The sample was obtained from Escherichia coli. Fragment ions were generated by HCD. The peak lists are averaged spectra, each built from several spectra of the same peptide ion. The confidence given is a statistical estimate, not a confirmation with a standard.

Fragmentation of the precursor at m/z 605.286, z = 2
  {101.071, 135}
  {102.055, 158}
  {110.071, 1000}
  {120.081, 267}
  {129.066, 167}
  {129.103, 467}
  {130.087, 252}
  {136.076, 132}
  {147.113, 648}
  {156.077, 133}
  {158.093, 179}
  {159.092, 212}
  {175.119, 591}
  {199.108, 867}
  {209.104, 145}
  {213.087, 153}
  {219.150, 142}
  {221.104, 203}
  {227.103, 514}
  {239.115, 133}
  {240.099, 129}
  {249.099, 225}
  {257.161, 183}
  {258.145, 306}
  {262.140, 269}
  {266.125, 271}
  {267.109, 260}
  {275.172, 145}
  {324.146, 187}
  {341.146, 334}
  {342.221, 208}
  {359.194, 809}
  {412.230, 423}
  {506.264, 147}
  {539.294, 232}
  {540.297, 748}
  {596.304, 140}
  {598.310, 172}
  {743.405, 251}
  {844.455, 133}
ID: PENAAEWHQK, probability 99%
PTMs: none
Formula: C53H76N16O17
Explained intensity: 52%
Bonds covered: 6 of 9
From protein: sn-glycerol-3-phosphate-binding periplasmic protein UgpB (ugpB, P0AG80)
Position in protein: 334-343
Organism: Escherichia coli
Order not fixed by the main ion series: P1-E2, A4-E6
What each peak is:
* 147.11 = y1
* 275.17 = y2
* 412.23 = y3
* 598.31 = y4
* 227.10 = b2
* 341.15 = b3
* 129.10 = y1-H2O
* 130.09 = y1-NH3
* 257.16 = y2-H2O
* 258.15 = y2-NH3
* 199.11 = a2
* 266.13 = int HQ
* 324.15 = int WH
* 101.07 = Q immonium
* 102.06 = E immonium
* 110.07 = H immonium
* 159.09 = W immonium